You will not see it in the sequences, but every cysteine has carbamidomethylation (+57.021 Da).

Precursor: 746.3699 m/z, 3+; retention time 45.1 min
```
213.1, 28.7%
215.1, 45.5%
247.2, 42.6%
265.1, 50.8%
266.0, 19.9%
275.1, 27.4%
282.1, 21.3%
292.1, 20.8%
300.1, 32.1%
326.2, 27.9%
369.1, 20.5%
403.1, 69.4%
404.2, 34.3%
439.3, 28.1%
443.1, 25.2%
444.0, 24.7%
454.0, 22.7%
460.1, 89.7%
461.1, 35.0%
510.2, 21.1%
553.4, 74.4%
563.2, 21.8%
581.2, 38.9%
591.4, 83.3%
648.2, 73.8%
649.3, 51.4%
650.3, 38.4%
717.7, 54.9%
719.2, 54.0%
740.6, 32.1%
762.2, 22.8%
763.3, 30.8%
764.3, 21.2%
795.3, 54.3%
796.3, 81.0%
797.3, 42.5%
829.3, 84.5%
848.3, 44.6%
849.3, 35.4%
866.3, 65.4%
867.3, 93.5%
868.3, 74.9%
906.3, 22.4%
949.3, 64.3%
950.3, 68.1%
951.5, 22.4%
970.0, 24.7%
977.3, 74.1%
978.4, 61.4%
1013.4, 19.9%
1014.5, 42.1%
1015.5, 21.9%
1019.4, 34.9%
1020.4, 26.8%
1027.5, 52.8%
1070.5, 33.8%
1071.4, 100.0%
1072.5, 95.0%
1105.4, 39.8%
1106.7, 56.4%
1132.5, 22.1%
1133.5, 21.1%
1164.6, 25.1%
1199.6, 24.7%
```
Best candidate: SPDSGHPVELIKEESYFFR
ID confidence: firm
PTMs: none | Mass error: +3.5 ppm | Measured neutral mass: 2236.088 Da
Ions assigned: y5 = 719.2, y6 = 848.3, y7 = 977.3, y8 = 1105.4, y13++ = 829.3, y16++ = 970.0, b3 = 300.1, b6 = 581.2, b9 = 906.3, b9++ = 454.0, b10 = 1019.4, b10++ = 510.2, b11 = 1132.5, b4-H2O = 369.1, b6-H2O = 563.2, b3-H2O or b6-H2O++ = 282.1, parent-H2O+++ = 740.6, b10 isotope = 1020.4

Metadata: The sample comes from Bacillus subtilis subsp. subtilis NCIB 3610 = ATCC 6051 = DSM 10. Recorded for this sample: strain: NCIB 3610; material: pellicle biofilm cells; time: 28 h. The proteins underwent trypsin digestion. Fragment ions were generated by HCD. Fragment masses are of low resolution, good to about 0.5 m/z.